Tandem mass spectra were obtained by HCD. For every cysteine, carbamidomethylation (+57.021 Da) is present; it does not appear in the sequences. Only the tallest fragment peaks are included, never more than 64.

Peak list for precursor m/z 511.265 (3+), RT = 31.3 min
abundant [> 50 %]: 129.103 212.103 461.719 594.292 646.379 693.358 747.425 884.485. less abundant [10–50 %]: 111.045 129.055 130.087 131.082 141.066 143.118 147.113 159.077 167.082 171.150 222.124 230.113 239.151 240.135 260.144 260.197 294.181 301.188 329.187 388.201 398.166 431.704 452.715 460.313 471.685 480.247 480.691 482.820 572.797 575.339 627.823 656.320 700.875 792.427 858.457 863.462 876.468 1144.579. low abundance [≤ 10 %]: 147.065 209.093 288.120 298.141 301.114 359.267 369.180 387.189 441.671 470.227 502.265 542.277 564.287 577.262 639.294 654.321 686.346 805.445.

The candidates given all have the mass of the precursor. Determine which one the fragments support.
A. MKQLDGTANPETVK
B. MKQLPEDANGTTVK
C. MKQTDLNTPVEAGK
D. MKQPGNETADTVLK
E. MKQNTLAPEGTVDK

D (MKQPGNETADTVLK). Matched ions (b and y): 6 for A, 6 for B, 6 for C, 15 for D and 6 for E.

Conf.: confident
Peaks accounted for:
- 129.103: y(1)-H2O
- 130.087: y(1)-NH3
- 147.113: y(1)
- 260.144: b(2)
- 260.197: y(2)
- 288.120: internal-TAD
- 301.114: internal-GNE
- 359.267: y(3)
- 387.189: internal-ADTV
- 388.201: b(3)
- 398.166: internal-PGNE
- 460.313: y(4)
- 470.227: b(9)-H2O²⁺
- 542.277: b(5)
- 564.287: y(11)-NH3²⁺
- 572.797: y(11)²⁺
- 575.339: y(5)
- 627.823: y(12)-H2O²⁺
- 639.294: b(6)-NH3
- 646.379: y(6)
- 656.320: b(6)
- 700.875: y(13)²⁺
- 747.425: y(7)
- 858.457: y(8)-H2O
- 876.468: y(8)
- 1144.579: y(11)